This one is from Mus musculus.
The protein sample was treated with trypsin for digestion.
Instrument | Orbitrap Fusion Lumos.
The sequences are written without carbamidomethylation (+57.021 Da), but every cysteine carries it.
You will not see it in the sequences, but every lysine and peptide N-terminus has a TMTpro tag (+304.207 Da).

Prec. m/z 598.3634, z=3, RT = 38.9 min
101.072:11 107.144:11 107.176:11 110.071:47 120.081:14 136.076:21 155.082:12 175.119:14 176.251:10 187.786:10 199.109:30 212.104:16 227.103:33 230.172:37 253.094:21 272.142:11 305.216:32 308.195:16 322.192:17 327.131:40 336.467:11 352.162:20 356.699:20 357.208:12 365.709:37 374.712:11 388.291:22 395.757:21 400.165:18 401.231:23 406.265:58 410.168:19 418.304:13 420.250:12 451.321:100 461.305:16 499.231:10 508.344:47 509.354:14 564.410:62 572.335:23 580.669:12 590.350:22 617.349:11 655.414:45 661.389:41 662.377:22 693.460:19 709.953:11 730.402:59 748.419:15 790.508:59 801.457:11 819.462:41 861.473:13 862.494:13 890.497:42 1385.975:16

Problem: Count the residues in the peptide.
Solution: Its length is 12 residues.

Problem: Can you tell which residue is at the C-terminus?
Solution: The residue is lysine (K).

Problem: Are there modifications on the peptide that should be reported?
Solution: No modifications to list.

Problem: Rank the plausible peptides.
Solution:
#1 TPSASAALPELK (confidence 99%)

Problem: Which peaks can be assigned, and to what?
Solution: 451.321 y1; 564.410 y2; 693.460 y3; 790.508 y4; 395.757 y4++; 406.265 b1; 590.350 b3; 661.389 b4; 748.419 b5; 819.462 b6; 890.497 b7; 572.335 b3-H2O; 730.402 b5-H2O; 801.457 b6-H2O; 305.216 whole tag

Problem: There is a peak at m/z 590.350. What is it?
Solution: The m/z 590.350 peak is b3, meaning the first 3 residues (TPS), charge 1+.

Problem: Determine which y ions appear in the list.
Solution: y1, y2, y3 and y4.

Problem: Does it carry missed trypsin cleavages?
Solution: None present.

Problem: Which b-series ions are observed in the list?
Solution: b1, b3, b4, b5, b6 and b7.